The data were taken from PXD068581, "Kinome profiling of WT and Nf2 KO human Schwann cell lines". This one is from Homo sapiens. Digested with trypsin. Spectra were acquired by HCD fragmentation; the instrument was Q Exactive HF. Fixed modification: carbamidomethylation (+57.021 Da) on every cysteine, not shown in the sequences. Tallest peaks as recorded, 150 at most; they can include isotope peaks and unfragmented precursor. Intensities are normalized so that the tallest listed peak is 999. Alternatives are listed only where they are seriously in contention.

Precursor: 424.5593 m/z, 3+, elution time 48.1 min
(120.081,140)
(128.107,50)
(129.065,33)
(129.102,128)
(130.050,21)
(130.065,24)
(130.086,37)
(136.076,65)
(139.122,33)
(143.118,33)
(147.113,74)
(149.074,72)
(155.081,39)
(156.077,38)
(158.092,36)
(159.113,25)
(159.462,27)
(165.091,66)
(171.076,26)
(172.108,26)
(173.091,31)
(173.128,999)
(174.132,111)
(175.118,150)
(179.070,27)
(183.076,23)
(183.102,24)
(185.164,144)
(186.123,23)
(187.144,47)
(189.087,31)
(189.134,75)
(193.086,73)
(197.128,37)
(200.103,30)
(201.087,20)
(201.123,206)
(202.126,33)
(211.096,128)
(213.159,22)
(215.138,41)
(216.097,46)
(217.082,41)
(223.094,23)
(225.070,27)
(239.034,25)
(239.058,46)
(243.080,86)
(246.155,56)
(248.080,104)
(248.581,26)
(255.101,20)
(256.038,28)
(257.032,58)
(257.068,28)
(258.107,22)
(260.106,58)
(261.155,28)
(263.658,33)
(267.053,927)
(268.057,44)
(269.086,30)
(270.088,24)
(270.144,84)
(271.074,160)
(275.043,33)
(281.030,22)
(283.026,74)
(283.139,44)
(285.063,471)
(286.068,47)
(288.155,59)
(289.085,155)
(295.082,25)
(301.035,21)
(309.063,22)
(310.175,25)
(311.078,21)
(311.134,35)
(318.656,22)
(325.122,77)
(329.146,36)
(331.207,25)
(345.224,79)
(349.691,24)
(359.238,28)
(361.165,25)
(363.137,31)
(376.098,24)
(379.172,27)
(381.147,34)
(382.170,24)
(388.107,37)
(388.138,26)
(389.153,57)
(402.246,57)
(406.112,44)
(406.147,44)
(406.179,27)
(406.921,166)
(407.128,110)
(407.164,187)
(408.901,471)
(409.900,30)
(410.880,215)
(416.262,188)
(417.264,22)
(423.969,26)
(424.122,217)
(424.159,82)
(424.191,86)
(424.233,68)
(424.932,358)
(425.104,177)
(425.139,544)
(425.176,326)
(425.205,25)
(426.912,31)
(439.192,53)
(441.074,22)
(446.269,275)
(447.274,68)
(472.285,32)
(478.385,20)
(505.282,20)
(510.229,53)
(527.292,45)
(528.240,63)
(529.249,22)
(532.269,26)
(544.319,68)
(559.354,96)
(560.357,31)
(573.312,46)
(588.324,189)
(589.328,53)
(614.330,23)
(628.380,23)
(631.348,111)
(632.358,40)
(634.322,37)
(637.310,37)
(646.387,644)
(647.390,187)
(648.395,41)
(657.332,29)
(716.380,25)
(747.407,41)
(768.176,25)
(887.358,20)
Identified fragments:
y4	416.262
y1	175.118
y6	631.348
y3	345.224
y5	544.319
b6	528.240
y2	246.155
b5-H2O	439.192
b6-H2O	510.229
y5-NH3	527.292
y6 iso1	632.358
y1-NH3	158.092
b4-NH3	311.134
b2	200.103
a2	172.108
b2-NH3	183.076
y6-NH3	614.330
y4 iso1	417.264
Candidate: QAGAEALSQAVAR (90%)
Mods: none | Precursor error: -5.4 ppm | Bonds covered: 8 of 12 | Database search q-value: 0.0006 | Measured neutral mass: 1270.656 Da | Order not fixed by the main ion series: Q1-A2, G3-A6